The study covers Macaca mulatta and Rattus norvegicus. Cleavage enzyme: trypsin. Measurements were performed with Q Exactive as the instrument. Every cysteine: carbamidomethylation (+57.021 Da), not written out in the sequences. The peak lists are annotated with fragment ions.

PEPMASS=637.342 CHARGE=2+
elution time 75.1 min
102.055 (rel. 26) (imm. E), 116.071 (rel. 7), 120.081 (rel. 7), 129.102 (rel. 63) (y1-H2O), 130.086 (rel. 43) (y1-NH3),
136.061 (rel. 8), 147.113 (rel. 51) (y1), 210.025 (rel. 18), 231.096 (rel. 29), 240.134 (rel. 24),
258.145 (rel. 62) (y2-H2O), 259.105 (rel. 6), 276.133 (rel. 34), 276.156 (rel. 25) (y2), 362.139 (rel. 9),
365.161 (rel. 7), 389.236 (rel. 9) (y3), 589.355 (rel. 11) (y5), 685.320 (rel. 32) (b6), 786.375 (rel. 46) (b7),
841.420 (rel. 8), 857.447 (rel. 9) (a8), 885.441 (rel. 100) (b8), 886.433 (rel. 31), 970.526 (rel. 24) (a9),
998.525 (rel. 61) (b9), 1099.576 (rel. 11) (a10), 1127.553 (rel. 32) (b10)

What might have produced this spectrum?
ANDRLDTVIEK
Match confidence: secure

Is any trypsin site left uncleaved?
Missed sites: 1, after R4.

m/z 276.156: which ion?
Peak at m/z 276.156, assigned y2: the last 2 residues (EK), charge 1+.

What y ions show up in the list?
y1, y2, y3 and y5.